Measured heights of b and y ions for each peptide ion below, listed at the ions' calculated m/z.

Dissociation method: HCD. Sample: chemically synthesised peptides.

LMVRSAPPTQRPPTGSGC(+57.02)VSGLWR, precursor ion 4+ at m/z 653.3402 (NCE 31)
pk 175.119 8 "y1"
pk 237.645 1 "y3^2+"
pk 245.132 2 "b2"
pk 309.672 3 "y5^2+"
pk 329.689 3 "b6^2+"
pk 361.198 9 "y2"
pk 378.215 8 "b7^2+"
pk 426.742 1 "b8^2+"
pk 439.221 2 "y7^2+"
pk 445.584 1 "b12^3+"
pk 474.282 6 "y3"
pk 477.265 1 "b9^2+"
pk 531.304 34 "y4"
pk 578.642 9 "b17^3+"
pk 587.333 3 "b5"
pk 618.336 100 "y5"
pk 619.345 45 "b11^2+"
pk 651.664 7 "y18^3+"
pk 658.370 23 "b6"
pk 687.335 2 "y13^2+"
pk 694.019 2 "b20^3+"
pk 717.404 26 "y6"
pk 765.386 1 "y14^2+"
pk 766.922 5 "b14^2+"
pk 789.410 7 "y22^3+"
pk 795.433 5 "b15^2+"
pk 829.415 6 "y15^2+"
pk 833.090 4 "y23^3+"
pk 838.949 8 "b16^2+"
pk 867.459 31 "b17^2+"
pk 877.435 7 "y7"
pk 879.939 6 "y16^2+"
pk 928.465 16 "y17^2+"
pk 947.475 35 "b18^2+"
pk 976.992 1 "y18^2+"
pk 997.009 4 "b19^2+"
pk 1069.036 2 "b21^2+"

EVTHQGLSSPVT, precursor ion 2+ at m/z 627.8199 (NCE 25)
pk 120.066 20 "y1"
pk 219.134 3 "y2"
pk 229.118 4 "b2"
pk 316.187 100 "y3"
pk 383.198 1 "b7^2+"
pk 403.219 18 "y4"
pk 426.714 2 "b8^2+"
pk 467.225 3 "b4"
pk 470.230 13 "b9^2+"
pk 490.251 6 "y5"
pk 513.764 1 "y10^2+"
pk 518.757 48 "b10^2+"
pk 568.291 35 "b11^2+"
pk 595.283 5 "b5"
pk 652.305 3 "b6"
pk 660.356 1 "y7"
pk 765.389 15 "b7"
pk 852.421 12 "b8"
pk 939.453 45 "b9"
pk 1026.521 3 "y10"
pk 1135.574 10 "b11"

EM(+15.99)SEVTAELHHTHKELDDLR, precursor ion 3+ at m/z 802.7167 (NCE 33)
pk 175.119 14 "y1"
pk 277.085 13 "b2"
pk 288.203 100 "y2"
pk 364.117 4 "b3"
pk 403.230 17 "y3"
pk 493.160 3 "b4"
pk 513.272 4 "y8^2+"
pk 631.341 5 "y5"
pk 632.326 20 "y10^2+"
pk 700.855 20 "y11^2+"
pk 757.397 20 "y12^2+"
pk 760.384 12 "y6"
pk 821.918 13 "y13^2+"
pk 857.437 37 "y14^2+"
pk 888.479 14 "y7"
pk 907.961 95 "y15^2+"
pk 957.495 47 "y16^2+"
pk 1022.016 18 "y17^2+"
pk 1025.537 15 "y8"
pk 1065.532 75 "y18^2+"
pk 1126.585 21 "y9"
pk 1263.644 17 "y10"
pk 1400.703 4 "y11"

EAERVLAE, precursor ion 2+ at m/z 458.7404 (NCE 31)
pk 148.060 100 "y1"
pk 201.087 12 "b2"
pk 219.098 56 "y2"
pk 486.231 17 "b4"
pk 585.299 15 "b5"
pk 587.351 10 "y5"
pk 698.383 31 "b6"
pk 716.394 25 "y6"
pk 769.420 19 "b7"
pk 787.431 13 "y7"

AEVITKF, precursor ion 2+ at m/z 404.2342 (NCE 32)
pk 166.086 14 "y1"
pk 201.087 100 "b2"
pk 254.660 3 "y4^2+"
pk 294.181 62 "y2"
pk 300.155 11 "b3"
pk 395.229 57 "y3"
pk 508.313 27 "y4"
pk 607.381 21 "y5"
pk 736.424 3 "y6"

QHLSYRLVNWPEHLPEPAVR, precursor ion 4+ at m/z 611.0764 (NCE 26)
pk 175.119 1 "y1"
pk 266.125 4 "b2"
pk 334.690 29 "y6^2+"
pk 391.232 6 "y7^2+"
pk 442.277 19 "y4"
pk 459.761 4 "y8^2+"
pk 554.283 11 "b13^3+"
pk 572.809 4 "y10^2+"
pk 591.978 6 "b14^3+"
pk 605.000 6 "y15^3+"
pk 668.373 100 "y6"
pk 688.366 12 "y17^3+"
pk 722.870 4 "y12^2+"
pk 726.060 27 "y18^3+"
pk 762.391 4 "b12^2+"
pk 781.457 6 "y7"
pk 830.921 8 "b13^2+"
pk 887.463 5 "b14^2+"

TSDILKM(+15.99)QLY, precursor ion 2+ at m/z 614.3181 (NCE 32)
pk 182.081 77 "y1"
pk 189.087 59 "b2"
pk 295.165 33 "y2"
pk 304.114 100 "b3"
pk 403.210 9 "b7^2+"
pk 417.198 45 "b4"
pk 467.239 18 "b8^2+"
pk 530.282 26 "b5"
pk 658.377 12 "b6"
pk 698.354 39 "y5"
pk 805.412 26 "b7"
pk 811.438 48 "y6"
pk 924.522 9 "y7"
pk 933.471 70 "b8"
pk 1039.549 17 "y8"
pk 1046.555 8 "b9"